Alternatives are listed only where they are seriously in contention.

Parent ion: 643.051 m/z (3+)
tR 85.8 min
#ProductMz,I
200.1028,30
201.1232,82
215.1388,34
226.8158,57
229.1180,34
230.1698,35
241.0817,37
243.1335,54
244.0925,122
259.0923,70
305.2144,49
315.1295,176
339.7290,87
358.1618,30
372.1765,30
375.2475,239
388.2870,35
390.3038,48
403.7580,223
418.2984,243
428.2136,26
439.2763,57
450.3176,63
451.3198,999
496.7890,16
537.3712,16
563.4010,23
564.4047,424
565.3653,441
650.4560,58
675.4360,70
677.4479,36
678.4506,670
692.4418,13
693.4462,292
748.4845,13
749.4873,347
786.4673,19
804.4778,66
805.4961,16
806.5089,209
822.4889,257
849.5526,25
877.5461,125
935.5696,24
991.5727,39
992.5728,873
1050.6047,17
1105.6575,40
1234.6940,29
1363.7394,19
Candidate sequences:
- (+304.21)-IFIAGADIEEIK(+304.21): 0.99
Theoretical neutral mass: 1926.1323 Da
Source protein: enoyl-CoA hydratase (Bd1836, Q6MM12)
Position in protein: 62-73
Species: Bdellovibrio bacteriovorus
Measured neutral mass: 1926.131 Da
Annotation: y1+ (451.3198) | b7+ (992.5728) | b3+ (678.4506) | b2+ (565.3653) | y2+ (564.4047) | b4+ (749.4873) | y3+ (693.4462) | y4+ (822.4889) | b1+ (418.2984) | b5+ (806.5089) | int AGAD (315.1295) | b6+ (877.5461) | int GAD (244.0925) | int DI-CO (201.1232) | int EE (259.0923) | y3-H2O+ (675.4360) | y4-H2O+ (804.4778) | a3+ (650.4560) | int IE (243.1335) | tag ion (305.2144) | a1+ (390.3038) | b8+ (1105.6575) | int EE-H2O (241.0817) | int DI (229.1180) | int IE-CO (215.1388) | int AGA (200.1028) | int IEE (372.1765) | int DIE (358.1618) | b9+ (1234.6940) | a6+ (849.5526) | y5+ (935.5696) | b10+ (1363.7394) | y6+ (1050.6047) | a2+ (537.3712)

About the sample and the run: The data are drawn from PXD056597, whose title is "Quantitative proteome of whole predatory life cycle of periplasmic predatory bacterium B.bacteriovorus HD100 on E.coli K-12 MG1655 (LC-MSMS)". The specimen is from Bdellovibrio bacteriovorus HD100. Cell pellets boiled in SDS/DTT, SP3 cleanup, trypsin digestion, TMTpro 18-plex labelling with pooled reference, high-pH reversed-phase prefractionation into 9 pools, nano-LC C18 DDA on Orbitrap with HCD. Recorded for this sample: strain: HD100 and K-12 MG1655; material: cell pellet; genotype: wild type; medium: Ca/HEPES buffer. The peptides come from proteins digested with trypsin. Instrument | Orbitrap Fusion Lumos.